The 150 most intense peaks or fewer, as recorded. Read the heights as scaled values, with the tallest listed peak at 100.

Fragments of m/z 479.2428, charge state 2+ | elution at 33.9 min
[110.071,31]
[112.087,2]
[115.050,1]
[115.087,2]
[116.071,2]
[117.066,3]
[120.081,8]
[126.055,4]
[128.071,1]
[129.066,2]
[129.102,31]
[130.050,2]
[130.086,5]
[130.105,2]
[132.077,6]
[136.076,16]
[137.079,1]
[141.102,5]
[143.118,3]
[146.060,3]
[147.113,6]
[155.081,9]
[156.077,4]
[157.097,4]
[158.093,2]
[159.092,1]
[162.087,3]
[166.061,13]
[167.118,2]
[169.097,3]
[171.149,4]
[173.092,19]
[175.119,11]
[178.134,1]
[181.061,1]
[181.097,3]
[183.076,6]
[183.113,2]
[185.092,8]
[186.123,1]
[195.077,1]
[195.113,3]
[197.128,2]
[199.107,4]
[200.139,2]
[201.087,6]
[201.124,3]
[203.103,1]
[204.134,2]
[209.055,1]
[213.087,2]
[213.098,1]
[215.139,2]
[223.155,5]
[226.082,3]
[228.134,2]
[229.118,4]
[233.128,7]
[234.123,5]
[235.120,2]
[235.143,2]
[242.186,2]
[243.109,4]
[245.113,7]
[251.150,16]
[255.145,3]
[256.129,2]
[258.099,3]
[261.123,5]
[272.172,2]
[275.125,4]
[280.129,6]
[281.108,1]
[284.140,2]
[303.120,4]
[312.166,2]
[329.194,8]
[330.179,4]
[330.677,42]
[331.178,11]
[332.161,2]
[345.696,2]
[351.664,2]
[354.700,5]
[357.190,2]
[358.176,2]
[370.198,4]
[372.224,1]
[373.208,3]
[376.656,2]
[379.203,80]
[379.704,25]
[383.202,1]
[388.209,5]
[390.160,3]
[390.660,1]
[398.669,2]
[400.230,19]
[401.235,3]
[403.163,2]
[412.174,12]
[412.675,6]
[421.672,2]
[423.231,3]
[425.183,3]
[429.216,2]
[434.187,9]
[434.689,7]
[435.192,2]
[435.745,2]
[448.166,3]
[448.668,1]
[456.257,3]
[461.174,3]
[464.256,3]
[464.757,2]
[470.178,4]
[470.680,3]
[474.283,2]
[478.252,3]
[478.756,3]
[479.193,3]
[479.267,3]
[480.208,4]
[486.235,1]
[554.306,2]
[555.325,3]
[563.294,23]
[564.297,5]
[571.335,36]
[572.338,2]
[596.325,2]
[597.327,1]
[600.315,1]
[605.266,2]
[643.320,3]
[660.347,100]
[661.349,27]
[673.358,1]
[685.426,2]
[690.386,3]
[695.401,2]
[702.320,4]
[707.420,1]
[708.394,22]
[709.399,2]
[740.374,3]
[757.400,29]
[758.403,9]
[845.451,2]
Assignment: EAPPYAGPR
Match confidence: high
Modified residues: none
Calculated monoisotopic mass: 956.4716 Da
Explained intensity: 53%
Cleavages seen: 7 of 8
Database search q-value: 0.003
Source protein: Rod cGMP-specific 3',5'-cyclic phosphodiesterase subunit alpha (PDE6A, P11541)
Location: 298-306
Species: Bos taurus
Measured neutral mass: 956.471 Da
Order not fixed by the main ion series: E1-A2
Peak identities: 112.087 imm(R-NH3), 129.066 internal-AG, 136.076 imm(Y), 137.079 imm(Y) 13C, 141.102 internal-AP-CO, 155.081 internal-GP, 158.093 y1-NH3, 167.118 internal-PP-CO, 169.097 internal-AP, 173.092 a2, 175.119 y1, 183.076 b2-H2O, 195.113 internal-PP, 201.087 b2, 233.128 internal-PY-CO, 255.145 y2-NH3, 261.123 internal-PY, 272.172 y2, 280.129 b3-H2O, 312.166 y3-NH3, 329.194 y3, 330.677 y6++, 331.178 y6++ 13C, 332.161 internal-PYA, 358.176 internal-PPY, 379.203 y7++, 379.704 y7++ 13C, 383.202 y4-NH3, 400.230 y4, 401.235 y4 13C, 429.216 internal-APPY, 486.235 internal-PPYAG, 563.294 y5, 564.297 y5 13C, 643.320 y6-NH3, 660.347 y6, 661.349 y6 13C, 740.374 y7-NH3, 757.400 y7, 758.403 y7 13C

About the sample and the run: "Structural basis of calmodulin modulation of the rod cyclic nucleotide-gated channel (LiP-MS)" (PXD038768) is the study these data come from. This sample is of Bos taurus origin. Sample details: material: rod outer segment membranes. Proteolysis: trypsin. Instrument: Orbitrap Exploris 480 (fragmentation by HCD).